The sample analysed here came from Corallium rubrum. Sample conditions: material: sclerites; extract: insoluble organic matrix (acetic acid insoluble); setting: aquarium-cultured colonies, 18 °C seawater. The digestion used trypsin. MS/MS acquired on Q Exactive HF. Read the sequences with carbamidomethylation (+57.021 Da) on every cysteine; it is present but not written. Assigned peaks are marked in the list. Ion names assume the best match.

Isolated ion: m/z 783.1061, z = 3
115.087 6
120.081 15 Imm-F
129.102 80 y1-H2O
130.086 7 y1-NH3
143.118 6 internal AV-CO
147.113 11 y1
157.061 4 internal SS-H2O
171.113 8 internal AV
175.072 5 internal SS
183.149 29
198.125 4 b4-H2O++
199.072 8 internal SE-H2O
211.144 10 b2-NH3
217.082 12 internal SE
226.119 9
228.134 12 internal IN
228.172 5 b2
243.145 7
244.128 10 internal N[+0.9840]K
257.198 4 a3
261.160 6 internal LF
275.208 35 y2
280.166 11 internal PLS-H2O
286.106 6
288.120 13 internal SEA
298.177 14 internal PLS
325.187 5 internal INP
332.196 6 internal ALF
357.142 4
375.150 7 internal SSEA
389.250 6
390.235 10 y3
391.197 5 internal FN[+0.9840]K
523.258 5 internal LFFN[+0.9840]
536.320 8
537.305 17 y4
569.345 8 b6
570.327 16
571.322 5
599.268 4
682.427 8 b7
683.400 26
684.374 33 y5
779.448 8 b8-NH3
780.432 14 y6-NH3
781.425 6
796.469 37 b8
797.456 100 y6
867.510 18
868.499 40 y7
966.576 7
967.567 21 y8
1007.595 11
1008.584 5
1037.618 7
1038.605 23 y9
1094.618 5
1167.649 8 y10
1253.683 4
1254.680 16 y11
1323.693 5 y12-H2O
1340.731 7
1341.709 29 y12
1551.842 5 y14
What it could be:
1. KVGQGVINPLSSEAVALFFN[+0.9840]KK - 0.99
PTMs: deamidation on N20
Precursor mass error: +0.7 ppm
Share of listed intensity explained: 78%
Cleavages seen: 16 of 21
Source protein: Scleritin (I1VRM5)
Order taken from the database: K1-V2, G3-V6, P9-L10